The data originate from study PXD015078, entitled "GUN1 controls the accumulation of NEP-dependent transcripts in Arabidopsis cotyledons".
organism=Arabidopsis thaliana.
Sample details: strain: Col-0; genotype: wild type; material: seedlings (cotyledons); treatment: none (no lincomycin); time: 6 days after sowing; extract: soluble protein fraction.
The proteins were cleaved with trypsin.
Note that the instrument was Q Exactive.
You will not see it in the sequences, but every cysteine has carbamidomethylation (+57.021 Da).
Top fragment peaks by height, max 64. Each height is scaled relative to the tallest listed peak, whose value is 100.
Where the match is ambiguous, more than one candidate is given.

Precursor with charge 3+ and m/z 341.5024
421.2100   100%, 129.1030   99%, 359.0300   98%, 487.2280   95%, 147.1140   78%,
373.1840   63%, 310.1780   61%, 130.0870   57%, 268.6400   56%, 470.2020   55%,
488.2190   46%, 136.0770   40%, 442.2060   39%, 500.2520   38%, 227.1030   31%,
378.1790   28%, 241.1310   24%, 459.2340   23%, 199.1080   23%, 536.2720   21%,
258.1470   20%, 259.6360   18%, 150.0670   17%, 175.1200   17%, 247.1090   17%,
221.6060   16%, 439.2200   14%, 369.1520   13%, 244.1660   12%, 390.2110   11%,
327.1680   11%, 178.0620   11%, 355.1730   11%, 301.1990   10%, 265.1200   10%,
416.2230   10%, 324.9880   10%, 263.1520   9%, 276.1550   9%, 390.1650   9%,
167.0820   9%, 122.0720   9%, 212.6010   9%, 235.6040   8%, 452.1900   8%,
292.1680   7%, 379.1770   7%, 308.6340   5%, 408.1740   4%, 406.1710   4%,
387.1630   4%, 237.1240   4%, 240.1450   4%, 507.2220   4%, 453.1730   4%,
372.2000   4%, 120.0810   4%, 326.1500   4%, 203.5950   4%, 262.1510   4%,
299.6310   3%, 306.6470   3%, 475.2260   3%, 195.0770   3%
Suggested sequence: TRDNPEYK [high]
Mods: none
Formula: C43H67N13O16
Monoisotopic mass: 1021.4829 Da
Share of listed intensity explained: 62%
Backbone bonds with an ion: 5 of 7
Measured neutral mass: 1021.485 Da
Order taken from the database: T1-D3
Peak assignments:
ion	m/z
y1-H2O	129.1030
y1-NH3	130.0870
immonium Y	136.0770
y1	147.1140
internal PE-CO	199.1080
internal PE	227.1030
b4-NH3++	235.6040
b2-H2O	240.1450
b2-NH3	241.1310
y4-H2O++	259.6360
y4++	268.6400
y2-H2O	292.1680
y2	310.1780
b3-H2O	355.1730
b3	373.1840
internal PEY	390.1650
y3-H2O	421.2100
y3	439.2200
a4	459.2340
b4-NH3	470.2020
b4	487.2280
y4	536.2720